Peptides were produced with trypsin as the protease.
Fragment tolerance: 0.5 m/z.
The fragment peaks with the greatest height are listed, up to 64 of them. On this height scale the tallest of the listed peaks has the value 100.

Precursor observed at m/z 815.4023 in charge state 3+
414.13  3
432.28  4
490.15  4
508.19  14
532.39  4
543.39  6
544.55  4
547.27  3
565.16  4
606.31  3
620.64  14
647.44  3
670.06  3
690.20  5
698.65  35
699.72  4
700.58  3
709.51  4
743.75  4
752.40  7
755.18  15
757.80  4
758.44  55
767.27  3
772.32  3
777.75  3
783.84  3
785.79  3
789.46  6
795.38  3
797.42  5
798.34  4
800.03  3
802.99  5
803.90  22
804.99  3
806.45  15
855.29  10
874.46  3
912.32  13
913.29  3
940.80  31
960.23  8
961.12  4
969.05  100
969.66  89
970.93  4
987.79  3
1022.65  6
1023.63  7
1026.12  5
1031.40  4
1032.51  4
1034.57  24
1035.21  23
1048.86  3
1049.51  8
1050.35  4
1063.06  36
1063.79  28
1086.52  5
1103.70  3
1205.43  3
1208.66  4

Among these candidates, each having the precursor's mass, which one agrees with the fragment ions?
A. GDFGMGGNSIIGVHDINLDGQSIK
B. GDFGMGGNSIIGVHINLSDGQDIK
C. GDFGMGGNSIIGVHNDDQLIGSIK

A - GDFGMGGNSIIGVHDINLDGQSIK.

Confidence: very strong, 99%
Identified fragments:
490.15 b5-H2O
508.19 b5
532.39 y5
565.16 b6
620.64 y11++
647.44 y6
670.06 y12++
698.65 y13++
755.18 y14++
758.44 y22+++
806.45 b9-NH3
855.29 y16++
874.46 y8
912.32 y17++
940.80 y18++
969.05 y19++
1034.57 y20++
1063.06 y21++
1205.43 b13